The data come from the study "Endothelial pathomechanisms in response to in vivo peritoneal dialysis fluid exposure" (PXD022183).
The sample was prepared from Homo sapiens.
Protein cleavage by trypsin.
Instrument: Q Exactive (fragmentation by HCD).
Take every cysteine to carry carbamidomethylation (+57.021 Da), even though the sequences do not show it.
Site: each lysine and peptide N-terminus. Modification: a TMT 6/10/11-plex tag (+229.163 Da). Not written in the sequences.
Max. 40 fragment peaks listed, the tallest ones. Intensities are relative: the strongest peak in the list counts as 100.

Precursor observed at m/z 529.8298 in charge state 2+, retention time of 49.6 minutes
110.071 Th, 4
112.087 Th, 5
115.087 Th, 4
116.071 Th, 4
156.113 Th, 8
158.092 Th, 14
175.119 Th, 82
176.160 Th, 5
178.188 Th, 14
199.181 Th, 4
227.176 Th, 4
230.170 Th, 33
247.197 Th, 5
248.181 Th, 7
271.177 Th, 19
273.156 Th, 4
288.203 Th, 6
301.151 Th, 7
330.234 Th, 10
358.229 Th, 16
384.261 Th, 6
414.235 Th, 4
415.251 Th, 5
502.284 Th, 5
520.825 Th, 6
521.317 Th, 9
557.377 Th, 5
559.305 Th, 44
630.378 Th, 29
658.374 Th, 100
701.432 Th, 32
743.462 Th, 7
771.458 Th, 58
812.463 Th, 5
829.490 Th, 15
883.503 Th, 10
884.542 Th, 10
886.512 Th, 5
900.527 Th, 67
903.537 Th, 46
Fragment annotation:
175.12	y1
288.20	y2
557.38	y5
701.43	y7
358.23	b1
415.25	b2
502.28	b3
559.31	b4
658.37	b5
771.46	b6
884.54	b7
158.09	y1-NH3
271.18	y2-NH3
384.26	y3-NH3
330.23	a1
630.38	a5
743.46	a6
520.83	prec-H2O++
521.32	prec-NH3++
199.18	IL-CO internal
227.18	IL internal
301.15	GSGV internal
112.09	imm R-NH3
230.17	cleaved tag
Peptide: QGSGVILR
Est. probability: 99%
Close rivals: none
Monoisotopic mass: 1057.6447 Da | Explained intensity: 71% | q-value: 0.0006 | Protein match: Adapter molecule crk (CRK, P46108) | Protein positions: 123-130 | Protein's organism: Homo sapiens | Order not shown by the fragments: none